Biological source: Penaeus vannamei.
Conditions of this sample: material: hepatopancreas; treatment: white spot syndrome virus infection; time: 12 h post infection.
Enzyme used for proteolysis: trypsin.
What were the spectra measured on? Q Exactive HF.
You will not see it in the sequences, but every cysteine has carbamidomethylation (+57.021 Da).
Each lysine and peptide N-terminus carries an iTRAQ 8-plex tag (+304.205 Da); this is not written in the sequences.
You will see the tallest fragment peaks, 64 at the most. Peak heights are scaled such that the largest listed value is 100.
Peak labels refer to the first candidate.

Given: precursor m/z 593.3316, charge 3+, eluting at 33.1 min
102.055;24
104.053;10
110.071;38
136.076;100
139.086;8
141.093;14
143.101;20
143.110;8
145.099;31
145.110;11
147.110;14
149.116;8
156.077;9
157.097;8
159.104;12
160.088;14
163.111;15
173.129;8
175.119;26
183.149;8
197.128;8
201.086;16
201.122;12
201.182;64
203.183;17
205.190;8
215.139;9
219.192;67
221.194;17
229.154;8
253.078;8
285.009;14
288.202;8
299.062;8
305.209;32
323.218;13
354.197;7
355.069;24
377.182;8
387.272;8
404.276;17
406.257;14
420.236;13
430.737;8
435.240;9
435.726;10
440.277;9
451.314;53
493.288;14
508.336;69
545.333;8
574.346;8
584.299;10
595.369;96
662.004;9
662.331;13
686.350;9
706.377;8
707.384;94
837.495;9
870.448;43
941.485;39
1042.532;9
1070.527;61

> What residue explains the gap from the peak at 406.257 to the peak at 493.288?
A gap of 87.031 fits serine (S), residue mass 87.032.

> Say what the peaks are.
451.314: y1 +K
508.336: y2 +G
595.369: y3 +S
837.495: y5 +EI
406.257: b1 +T
493.288: b2 +S
707.384: b4 +VD
870.448: b5 +Y
941.485: b6 +A
1070.527: b7 +E
574.346: b3-H2O
1042.532: a7
173.129: int. IS-CO
201.086: int. AE
201.122: int. IS
102.055: imm E
136.076: imm Y
305.209: intact tag

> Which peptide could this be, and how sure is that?
TSVDYAEISGK
Conf.: 0.99

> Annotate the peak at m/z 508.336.
The peak at m/z 508.336 is y2: the last 2 residues (GK), charge 1+.

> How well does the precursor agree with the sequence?
The m/z calculates to 593.3312, so the error is +0.6 ppm.